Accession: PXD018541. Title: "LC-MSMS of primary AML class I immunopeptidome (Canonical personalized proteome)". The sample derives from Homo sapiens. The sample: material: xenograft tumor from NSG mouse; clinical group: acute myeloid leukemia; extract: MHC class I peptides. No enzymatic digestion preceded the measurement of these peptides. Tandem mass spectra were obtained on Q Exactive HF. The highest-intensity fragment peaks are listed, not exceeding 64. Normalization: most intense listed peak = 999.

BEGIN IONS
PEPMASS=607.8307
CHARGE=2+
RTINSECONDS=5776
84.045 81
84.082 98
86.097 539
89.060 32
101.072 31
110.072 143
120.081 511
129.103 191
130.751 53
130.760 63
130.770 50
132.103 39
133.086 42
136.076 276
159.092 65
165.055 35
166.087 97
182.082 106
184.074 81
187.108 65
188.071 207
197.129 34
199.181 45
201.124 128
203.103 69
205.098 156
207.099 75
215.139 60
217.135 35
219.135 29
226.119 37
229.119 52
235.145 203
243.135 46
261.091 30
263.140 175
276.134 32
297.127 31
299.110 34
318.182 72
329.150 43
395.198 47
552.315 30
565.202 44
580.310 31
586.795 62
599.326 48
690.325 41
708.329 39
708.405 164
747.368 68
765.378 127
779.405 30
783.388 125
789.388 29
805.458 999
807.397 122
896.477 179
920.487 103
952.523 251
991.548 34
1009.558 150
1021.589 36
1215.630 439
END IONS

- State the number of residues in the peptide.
  10 residues.

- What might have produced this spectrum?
  1) YVFPGVTRLY | firm, 99%

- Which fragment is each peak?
  y1+ = 182.08; y4+ = 552.32; y6+ = 708.41; y7+ = 805.46; y8+ = 952.52; b2+ = 263.14; a2+ = 235.15; precursor-NH3++ = 599.33; int(VT) = 201.12; imm. L/I = 86.10; imm. F = 120.08; imm. Y = 136.08

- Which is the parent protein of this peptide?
  Speriolin-like protein (SPATC1L, Q9H0A9), residues 210 to 219.